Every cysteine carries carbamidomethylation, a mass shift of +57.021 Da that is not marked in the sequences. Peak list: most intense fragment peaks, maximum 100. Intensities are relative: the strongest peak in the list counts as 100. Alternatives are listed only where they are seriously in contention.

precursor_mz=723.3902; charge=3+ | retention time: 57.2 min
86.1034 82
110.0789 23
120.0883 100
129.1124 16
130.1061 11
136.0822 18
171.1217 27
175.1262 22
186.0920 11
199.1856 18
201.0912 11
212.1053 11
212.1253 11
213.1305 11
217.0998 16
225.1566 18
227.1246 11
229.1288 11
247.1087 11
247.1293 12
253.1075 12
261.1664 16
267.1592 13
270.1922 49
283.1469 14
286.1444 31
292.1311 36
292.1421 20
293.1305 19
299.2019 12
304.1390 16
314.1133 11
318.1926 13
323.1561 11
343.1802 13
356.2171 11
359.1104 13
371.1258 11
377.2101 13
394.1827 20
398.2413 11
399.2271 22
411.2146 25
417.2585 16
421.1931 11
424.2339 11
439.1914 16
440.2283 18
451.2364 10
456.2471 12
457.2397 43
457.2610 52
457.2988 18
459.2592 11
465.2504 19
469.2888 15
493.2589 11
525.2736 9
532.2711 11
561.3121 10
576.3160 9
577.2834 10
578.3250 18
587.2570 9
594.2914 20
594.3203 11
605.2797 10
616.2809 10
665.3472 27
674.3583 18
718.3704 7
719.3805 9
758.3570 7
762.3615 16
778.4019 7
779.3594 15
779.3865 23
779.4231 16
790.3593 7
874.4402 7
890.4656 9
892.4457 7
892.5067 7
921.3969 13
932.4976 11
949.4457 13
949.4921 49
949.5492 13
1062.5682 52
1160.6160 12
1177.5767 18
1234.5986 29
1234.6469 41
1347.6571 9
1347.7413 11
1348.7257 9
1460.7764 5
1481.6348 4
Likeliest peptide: SGFFIGVILGDIGINAHPNAR
ID confidence: 0.99
Modifications: none
Chemical formula: C99H154N28O27
Calculated monoisotopic mass: 2167.1538 Da
Precursor mass error: -2.3 ppm
Matched intensity: 32%
Bonds covered: 13 of 20
Neutral mass: 2167.149 Da
Stretches of unproven order: S1-F3, I5-V7, P18-R21
Marked peaks: 129.1124 (immonium R); 229.1288 (y4++); 292.1311 (b3+); 343.1802 (y3-NH3+); 398.2413 (internal IGIN); 399.2271 (internal ILGD); 421.1931 (b4-H2O+); 439.1914 (b4+); 440.2283 (y4-NH3+); 457.2610 (y4+); 465.2504 (internal GFFI); 577.2834 (y5-NH3+); 594.3203 (y5+); 665.3472 (y6+); 674.3583 (y13++); 762.3615 (y7-NH3+); 779.3865 (y7+); 892.4457 (y8+); 932.4976 (y9-NH3+); 949.4921 (y9+); 1062.5682 (y10+); 1160.6160 (y11-NH3+); 1177.5767 (y11+); 1234.6469 (y12+); 1347.7413 (y13+); 1348.7257 (y13+ isotope); 1460.7764 (y14+)

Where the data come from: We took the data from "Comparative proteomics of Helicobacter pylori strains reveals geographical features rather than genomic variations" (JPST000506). Sample details: organism: Helicobacter pylori. enzyme=trypsin.